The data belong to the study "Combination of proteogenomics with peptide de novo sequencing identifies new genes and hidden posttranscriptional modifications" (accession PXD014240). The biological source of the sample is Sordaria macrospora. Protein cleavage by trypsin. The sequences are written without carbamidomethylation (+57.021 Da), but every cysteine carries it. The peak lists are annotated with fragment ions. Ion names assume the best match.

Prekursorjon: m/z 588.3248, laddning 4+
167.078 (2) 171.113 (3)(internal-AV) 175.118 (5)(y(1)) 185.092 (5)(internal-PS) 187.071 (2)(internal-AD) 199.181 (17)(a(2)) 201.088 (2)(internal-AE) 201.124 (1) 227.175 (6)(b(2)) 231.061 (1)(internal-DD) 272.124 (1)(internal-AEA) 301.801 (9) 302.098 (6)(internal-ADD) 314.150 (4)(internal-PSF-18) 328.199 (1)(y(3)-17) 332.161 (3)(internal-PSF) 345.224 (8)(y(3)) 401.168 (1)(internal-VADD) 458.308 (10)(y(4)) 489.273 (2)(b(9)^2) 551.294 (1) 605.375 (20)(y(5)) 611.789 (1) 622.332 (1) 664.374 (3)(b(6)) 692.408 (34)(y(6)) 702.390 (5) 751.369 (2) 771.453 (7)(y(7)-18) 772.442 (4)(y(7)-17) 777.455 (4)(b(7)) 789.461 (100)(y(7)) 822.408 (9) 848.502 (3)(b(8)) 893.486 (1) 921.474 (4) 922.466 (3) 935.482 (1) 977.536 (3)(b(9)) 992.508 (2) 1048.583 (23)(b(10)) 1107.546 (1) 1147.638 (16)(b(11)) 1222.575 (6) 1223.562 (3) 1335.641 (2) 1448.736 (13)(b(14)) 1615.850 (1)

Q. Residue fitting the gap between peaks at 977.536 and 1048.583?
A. Peak-to-peak difference 71.047; matches alanine (A), residue mass 71.037.

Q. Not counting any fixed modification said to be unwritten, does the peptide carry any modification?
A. No, nothing to report.

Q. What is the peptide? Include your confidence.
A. LIKDGHLAEAVADDIPSFIGLR (confidence 99%)

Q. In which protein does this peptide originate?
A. Vps41 beta-propeller domain-containing protein (SMACR_07507, A0A8S8ZB61), residues 917 to 938.